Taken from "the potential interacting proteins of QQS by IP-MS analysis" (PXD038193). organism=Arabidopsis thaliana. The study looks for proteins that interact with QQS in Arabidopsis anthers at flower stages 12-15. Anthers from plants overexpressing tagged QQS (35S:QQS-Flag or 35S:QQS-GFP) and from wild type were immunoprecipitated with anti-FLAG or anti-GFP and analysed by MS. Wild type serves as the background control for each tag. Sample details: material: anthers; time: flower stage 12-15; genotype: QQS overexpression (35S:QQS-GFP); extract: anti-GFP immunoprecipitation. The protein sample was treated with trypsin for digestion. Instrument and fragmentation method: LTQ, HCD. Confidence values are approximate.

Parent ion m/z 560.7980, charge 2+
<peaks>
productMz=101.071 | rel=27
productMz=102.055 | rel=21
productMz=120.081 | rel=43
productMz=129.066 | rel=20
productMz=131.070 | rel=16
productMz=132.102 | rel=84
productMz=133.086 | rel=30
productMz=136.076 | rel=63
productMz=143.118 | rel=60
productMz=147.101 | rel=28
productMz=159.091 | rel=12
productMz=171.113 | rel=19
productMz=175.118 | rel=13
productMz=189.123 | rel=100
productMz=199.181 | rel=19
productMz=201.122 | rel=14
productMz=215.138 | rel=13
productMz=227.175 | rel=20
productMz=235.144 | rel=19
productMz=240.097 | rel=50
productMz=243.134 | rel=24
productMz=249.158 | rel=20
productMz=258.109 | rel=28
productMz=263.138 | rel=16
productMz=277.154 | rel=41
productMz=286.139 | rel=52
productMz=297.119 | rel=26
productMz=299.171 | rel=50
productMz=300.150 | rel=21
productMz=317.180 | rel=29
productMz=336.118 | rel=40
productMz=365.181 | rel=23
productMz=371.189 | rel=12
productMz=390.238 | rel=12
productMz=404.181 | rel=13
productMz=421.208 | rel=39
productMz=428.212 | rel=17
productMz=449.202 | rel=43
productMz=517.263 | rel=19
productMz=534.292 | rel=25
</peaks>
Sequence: LGDYLLEQGL [more likely than not, 75%] / LGDYLIEQGL [less likely, 25%]
Peak assignments (top candidate):
<peaks>
productMz=101.071 | rel=27 | id=immonium Q
productMz=102.055 | rel=21 | id=immonium E
productMz=120.081 | rel=43 | id=n/a
productMz=129.066 | rel=20 | id=n/a
productMz=131.070 | rel=16 | id=n/a
productMz=132.102 | rel=84 | id=y1
productMz=133.086 | rel=30 | id=n/a
productMz=136.076 | rel=63 | id=immonium Y
productMz=143.118 | rel=60 | id=a2
productMz=147.101 | rel=28 | id=n/a
productMz=159.091 | rel=12 | id=n/a
productMz=171.113 | rel=19 | id=b2
productMz=175.118 | rel=13 | id=n/a
productMz=189.123 | rel=100 | id=y2
productMz=199.181 | rel=19 | id=internal-LL-28
productMz=201.122 | rel=14 | id=n/a
productMz=215.138 | rel=13 | id=internal-LE-28
productMz=227.175 | rel=20 | id=internal-LL
productMz=235.144 | rel=19 | id=n/a
productMz=240.097 | rel=50 | id=internal-EQ-18
productMz=243.134 | rel=24 | id=internal-LE
productMz=249.158 | rel=20 | id=internal-YL-28
productMz=258.109 | rel=28 | id=internal-EQ
productMz=263.138 | rel=16 | id=n/a
productMz=277.154 | rel=41 | id=internal-YL
productMz=286.139 | rel=52 | id=b3
productMz=297.119 | rel=26 | id=n/a
productMz=299.171 | rel=50 | id=y3-18
productMz=300.150 | rel=21 | id=n/a
productMz=317.180 | rel=29 | id=y3
productMz=336.118 | rel=40 | id=internal-GDY
productMz=365.181 | rel=23 | id=n/a
productMz=371.189 | rel=12 | id=internal-LEQ
productMz=390.238 | rel=12 | id=internal-YLL
productMz=404.181 | rel=13 | id=n/a
productMz=421.208 | rel=39 | id=a4
productMz=428.212 | rel=17 | id=y4-18
productMz=449.202 | rel=43 | id=b4
productMz=517.263 | rel=19 | id=n/a
productMz=534.292 | rel=25 | id=n/a
</peaks>